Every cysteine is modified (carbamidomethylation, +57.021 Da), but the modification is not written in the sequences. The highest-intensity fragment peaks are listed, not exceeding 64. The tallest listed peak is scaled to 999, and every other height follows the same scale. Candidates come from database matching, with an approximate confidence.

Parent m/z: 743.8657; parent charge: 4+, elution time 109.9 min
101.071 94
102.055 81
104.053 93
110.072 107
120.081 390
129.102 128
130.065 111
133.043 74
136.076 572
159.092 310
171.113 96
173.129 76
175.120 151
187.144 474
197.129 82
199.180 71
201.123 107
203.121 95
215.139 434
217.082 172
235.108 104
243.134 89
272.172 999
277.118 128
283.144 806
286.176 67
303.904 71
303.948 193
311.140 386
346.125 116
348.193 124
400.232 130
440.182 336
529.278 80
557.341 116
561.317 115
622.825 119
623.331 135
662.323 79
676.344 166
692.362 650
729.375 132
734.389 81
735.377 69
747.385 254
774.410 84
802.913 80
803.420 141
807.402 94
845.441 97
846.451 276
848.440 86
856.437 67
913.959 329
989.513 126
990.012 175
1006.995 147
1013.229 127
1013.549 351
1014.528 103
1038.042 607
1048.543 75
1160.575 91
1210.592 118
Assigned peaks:
| m/z | ion |
|---|---|
| 175.12 | y1+ +R |
| 400.23 | y3+ +PQ |
| 529.28 | y4+ +E |
| 734.39 | y12++ |
| 802.91 | y13++ +H |
| 989.51 | y16++ +PYI |
| 1038.04 | y17++ +P |
| 692.36 | y17+++ |
| 735.38 | y18+++ +E |
| 1210.59 | y20++ +TD |
| 807.40 | y20+++ |
| 311.14 | b2+ +YF |
| 440.18 | b3+ +E |
| 283.14 | a2+ |
| 346.13 | int(TDE) |
| 101.07 | Q immonium |
| 102.06 | E immonium |
| 110.07 | H immonium |
| 120.08 | F immonium |
| 136.08 | Y immonium |
| 803.42 | y13++ isotope |
| 990.01 | y16++ isotope |
Assignment: YFEITDEPPYIHFLNTFTSKEPQR (0.99)
Calculated monoisotopic mass: 2971.4392 Da; Intensity explained: 43%; Bond coverage: 11 of 23; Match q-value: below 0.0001; Source protein: Coronin-1B (Coro1b, Q9WUM3); Protein positions: 294-317; Organism: Mus musculus

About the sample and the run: The analysed material came from Mus musculus. Proteolysis was carried out with trypsin. Tandem mass spectra were obtained on Q Exactive HF-X by means of HCD fragmentation.